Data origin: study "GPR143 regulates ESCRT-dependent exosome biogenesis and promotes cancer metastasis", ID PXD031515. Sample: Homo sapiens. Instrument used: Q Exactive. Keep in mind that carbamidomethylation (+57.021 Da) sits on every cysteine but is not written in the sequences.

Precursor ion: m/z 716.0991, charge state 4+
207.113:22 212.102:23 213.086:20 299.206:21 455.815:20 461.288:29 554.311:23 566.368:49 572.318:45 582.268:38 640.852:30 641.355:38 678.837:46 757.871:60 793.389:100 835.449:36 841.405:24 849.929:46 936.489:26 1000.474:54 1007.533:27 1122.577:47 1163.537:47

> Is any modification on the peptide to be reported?
None to report.

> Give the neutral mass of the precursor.
Using (m/z − 1.00728) × 4, the mass is 2860.367 Da.

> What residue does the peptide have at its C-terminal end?
Lysine, K.

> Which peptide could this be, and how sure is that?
{"KVAWSPCGNYLASASFDATTCIWKK": "99%"}

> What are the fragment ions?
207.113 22 unknown
212.102 23 unknown
213.086 20 unknown
299.206 21 b3
455.815 20 unknown
461.288 29 y3
554.311 23 b5-H2O
566.368 49 unknown
572.318 45 b5
582.268 38 b10++
640.852 30 unknown
641.355 38 unknown
678.837 46 y11++
757.871 60 y13++
793.389 100 y14++
835.449 36 y6
841.405 24 y15-NH3++
849.929 46 y15++
936.489 26 y7
1000.474 54 b9
1007.533 27 y8
1122.577 47 y9
1163.537 47 b10